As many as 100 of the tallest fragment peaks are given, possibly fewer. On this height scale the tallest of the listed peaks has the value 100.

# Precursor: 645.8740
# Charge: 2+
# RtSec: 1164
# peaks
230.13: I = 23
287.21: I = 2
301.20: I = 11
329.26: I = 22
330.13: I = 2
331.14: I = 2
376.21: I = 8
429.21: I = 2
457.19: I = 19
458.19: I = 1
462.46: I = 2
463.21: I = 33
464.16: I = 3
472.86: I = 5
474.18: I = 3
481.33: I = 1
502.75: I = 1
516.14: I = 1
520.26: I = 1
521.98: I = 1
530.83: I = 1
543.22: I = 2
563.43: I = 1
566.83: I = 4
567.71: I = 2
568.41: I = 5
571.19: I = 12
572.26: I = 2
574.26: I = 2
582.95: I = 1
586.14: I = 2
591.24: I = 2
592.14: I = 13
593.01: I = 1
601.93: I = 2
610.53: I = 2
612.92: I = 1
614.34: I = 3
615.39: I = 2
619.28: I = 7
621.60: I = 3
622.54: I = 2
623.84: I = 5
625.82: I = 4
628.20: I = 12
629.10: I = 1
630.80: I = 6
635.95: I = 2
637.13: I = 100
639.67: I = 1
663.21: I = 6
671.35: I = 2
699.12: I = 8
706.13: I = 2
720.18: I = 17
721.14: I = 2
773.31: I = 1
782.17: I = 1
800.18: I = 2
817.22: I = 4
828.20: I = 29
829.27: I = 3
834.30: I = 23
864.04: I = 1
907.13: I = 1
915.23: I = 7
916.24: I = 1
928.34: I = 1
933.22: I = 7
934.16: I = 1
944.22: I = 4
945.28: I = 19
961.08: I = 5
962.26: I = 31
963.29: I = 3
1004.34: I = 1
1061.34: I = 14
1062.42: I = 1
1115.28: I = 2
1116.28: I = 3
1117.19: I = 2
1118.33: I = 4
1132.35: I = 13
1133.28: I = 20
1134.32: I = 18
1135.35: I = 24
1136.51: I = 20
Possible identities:
1) [TMT6plex]-VQNGAESK[TMT6plex] | very strong, 99%
Modifications: a TMT 6/10/11-plex tag on the N-terminus and a TMT 6/10/11-plex tag on K8 | Calculated mass: 1289.7345 Da | Mass error: -0.8 ppm | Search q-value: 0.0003 | Protein match: Armadillo repeat-containing X-linked protein 2 (Armcx2, Q6A058)
Assigned peaks:
ion	m/z
y1 +K[TMT6plex]	376.21
y2 +S	463.21
y3 +E	592.14
y4 +A	663.21
y5 +G	720.18
y6 +N	834.30
y7 +Q	962.26
b1 +[TMT6plex]-V	329.26
b2 +Q	457.19
b3 +N	571.19
b4 +G	628.20
b5 +A	699.12
b6 +E	828.20
b7 +S	915.23
y3-H2O	574.26
y6-NH3	817.22
y7-H2O	944.22
y7-NH3	945.28
a1	301.20
a2	429.21
a3	543.22
a5	671.35
parent-H2O^2	637.13
b2 M+1	458.19
y2 M+1	464.16
b3 M+1	572.26
y3 M+1	593.01
b4 M+1	629.10
y5 M+1	721.14
b6 M+1	829.27
b7 M+1	916.24
y7 M+1	963.29

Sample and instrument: Taxonomy: Mus musculus. Digest: trypsin. The data were collected using CID fragmentation. Fragment masses are of low resolution, good to about 0.5 m/z.